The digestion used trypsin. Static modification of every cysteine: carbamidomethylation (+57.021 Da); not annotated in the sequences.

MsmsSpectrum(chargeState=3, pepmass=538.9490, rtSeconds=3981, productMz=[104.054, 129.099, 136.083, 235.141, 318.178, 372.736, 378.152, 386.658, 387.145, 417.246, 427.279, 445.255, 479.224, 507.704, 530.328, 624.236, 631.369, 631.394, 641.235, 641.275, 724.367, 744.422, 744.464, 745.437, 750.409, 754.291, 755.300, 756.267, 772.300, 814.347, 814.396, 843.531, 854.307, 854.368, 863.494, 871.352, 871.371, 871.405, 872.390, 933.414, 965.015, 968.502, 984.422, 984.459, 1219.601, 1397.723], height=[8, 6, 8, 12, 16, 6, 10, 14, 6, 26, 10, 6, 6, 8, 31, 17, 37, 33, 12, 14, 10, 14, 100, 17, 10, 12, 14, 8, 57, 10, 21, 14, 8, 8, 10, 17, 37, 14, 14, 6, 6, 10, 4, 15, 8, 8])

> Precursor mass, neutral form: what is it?
Mass (neutral) 1613.825 Da, computed as (m/z − 1.00728) × 3.

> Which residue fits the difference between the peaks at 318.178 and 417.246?
The spacing of 99.068 matches valine (V), whose residue mass is 99.068.

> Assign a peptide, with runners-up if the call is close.
QHSSSNMVITLVGNK, almost certain

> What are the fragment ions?
318.178: y3 | 417.246: y4 | 530.328: y5 | 631.369: y6 | 744.464: y7 | 372.736: y7^2 | 843.531: y8 | 641.275: b6 | 772.300: b7 | 386.658: b7^2 | 871.371: b8 | 984.459: b9 | 624.236: b6-17 | 754.291: b7-18 | 104.054: M immonium

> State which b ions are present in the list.
b6, b7, b8 and b9.

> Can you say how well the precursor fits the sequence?
The m/z calculates to 538.9471, so the error is +3.5 ppm.

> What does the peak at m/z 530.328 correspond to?
That peak, m/z 530.328, is y5: the last 5 residues (LVGNK), charge 1+.